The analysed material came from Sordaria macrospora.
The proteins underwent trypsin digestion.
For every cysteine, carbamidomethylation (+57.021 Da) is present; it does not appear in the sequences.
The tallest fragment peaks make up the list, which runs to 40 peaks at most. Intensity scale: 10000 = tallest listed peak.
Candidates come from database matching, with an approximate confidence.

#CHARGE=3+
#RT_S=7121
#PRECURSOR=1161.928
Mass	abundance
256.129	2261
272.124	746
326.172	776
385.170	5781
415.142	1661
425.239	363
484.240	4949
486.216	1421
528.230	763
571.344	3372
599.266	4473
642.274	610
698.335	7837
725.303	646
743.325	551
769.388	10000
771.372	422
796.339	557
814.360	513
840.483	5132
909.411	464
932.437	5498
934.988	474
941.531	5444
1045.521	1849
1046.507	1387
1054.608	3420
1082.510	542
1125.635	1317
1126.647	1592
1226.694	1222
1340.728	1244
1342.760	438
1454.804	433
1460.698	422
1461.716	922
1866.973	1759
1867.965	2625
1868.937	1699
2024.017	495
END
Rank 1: (+42.01)-AAAEVDVAYLSTQVGVPDSDLNTALTAPTPDLVK
Confidence in the match: near certain
Other contenders: none
Modified residues: acetylation on the N-terminus | Formula: C153H247N37O55 | Calculated monoisotopic mass: 3482.7668 Da | Share of listed intensity explained: 73% | Bond coverage: 15 of 33 | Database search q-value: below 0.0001 | Protein's organism: Sordaria macrospora | Order taken from the database: A1-A3, A8-Y9, S11-V16, P17-L21, A27-T29, P30-K34
Explained peaks: 571.34 y5; 840.48 y8; 941.53 y9; 1054.61 y10; 1125.64 y11; 1226.69 y12; 1340.73 y13; 1867.97 y18; 256.13 b3; 385.17 b4; 484.24 b5; 599.27 b6; 698.34 b7; 932.44 b9; 1045.52 b10; 272.12 int. AAE; 326.17 int. PDL; 415.14 int. PDSD; 425.24 int. PDLV; 528.23 int. PDSDL; 642.27 int. PDSDLN; 1126.65 y11+i